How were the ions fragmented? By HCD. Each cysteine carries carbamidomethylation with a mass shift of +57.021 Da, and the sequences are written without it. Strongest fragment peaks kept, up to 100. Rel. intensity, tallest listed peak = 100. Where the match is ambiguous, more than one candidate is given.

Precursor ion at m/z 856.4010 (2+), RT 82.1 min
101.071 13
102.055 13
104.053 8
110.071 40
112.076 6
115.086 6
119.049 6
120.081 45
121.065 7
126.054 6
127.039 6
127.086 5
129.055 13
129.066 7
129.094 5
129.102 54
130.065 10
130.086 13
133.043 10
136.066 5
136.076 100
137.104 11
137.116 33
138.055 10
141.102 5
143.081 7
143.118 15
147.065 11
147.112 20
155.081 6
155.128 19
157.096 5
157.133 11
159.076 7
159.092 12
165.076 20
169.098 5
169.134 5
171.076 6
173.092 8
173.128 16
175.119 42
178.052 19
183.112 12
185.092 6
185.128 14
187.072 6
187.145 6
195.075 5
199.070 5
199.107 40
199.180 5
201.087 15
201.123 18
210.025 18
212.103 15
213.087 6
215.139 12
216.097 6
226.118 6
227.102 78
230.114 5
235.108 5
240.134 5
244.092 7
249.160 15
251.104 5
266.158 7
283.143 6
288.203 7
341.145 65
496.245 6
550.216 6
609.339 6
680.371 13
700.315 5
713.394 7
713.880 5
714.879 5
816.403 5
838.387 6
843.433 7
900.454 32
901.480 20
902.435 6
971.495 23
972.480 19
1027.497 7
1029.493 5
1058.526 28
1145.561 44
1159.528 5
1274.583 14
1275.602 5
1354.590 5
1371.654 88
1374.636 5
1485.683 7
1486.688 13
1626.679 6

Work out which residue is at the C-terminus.
Arginine, written R.

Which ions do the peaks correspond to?
- AG-CO internal, 101.071
- Imm-E, 102.055
- AG internal, 129.066
- Imm-Y, 136.076
- AI-CO internal, 157.133
- SA internal, 159.076
- IS-CO internal, 173.128
- y1, 175.119
- IS-H2O internal, 183.112
- AI internal, 185.128
- a2, 199.107
- IS internal, 201.123
- NP internal, 212.103
- SAG internal, 216.097
- b2, 227.102
- YA internal, 235.108
- EN internal, 244.092
- b3, 341.145
- y4, 496.245
- b5-NH3, 550.216
- y5, 609.339
- y6, 680.371
- y7, 843.433
- y8, 900.454
- y9, 971.495
- y10, 1058.526
- y11, 1145.561
- y12, 1274.583
- y13, 1371.654
- y14, 1485.683
- y14 isotope, 1486.688

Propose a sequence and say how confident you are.
PENPESSAGYAISAYR (prob. 0.99)

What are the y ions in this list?
y1, y4, y5, y6, y7, y8, y9, y10, y11, y12, y13 and y14.

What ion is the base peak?
For m/z 136.076, the assignment is Imm-Y: the immonium ion of tyrosine.

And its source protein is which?
Antiviral innate immune response effector IFIT1 (IFIT1, P09914), residues 172 to 187.

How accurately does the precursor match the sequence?
Referenced to the computed m/z of 856.3997, the error is +1.5 ppm.